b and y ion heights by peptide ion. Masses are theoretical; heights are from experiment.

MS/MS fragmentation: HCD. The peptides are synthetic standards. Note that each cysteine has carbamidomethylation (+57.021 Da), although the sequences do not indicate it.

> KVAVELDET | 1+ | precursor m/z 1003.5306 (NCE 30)
228.171 6 b2+
249.108 5 y2+
299.208 31 b3+
364.135 5 y3+
398.276 70 b4+
477.219 8 y4+
527.319 77 b5+
606.262 11 y5+
640.403 75 b6+
705.330 8 y6+
755.430 100 b7+
776.367 8 y7+
884.472 65 b8+

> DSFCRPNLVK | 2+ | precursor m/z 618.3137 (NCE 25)
147.113 59 y1+
203.066 5 b2+
246.181 27 y2+
350.135 2 b3+
359.265 4 y3+
439.185 11 b7++
443.750 3 y7++
495.727 51 b8++
510.165 1 b4+
517.284 15 y8++
545.261 17 b9++
560.800 100 y9++
570.361 11 y5+
666.266 10 b5+
726.462 4 y6+
877.362 12 b7+
886.493 7 y7+
990.446 41 b8+
1033.561 3 y8+
1089.515 49 b9+

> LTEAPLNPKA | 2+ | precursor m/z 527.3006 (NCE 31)
215.139 60 b2+
218.150 4 y2+
315.203 38 y3+
320.195 23 y6++
344.182 11 b3+
355.713 6 y7++
415.219 10 b4+
429.246 14 y4+
470.759 9 y9++
542.330 4 y5+
625.356 4 b6+
639.382 100 y6+
710.420 55 y7+
739.398 3 b7+
839.462 78 y8+
940.510 29 y9+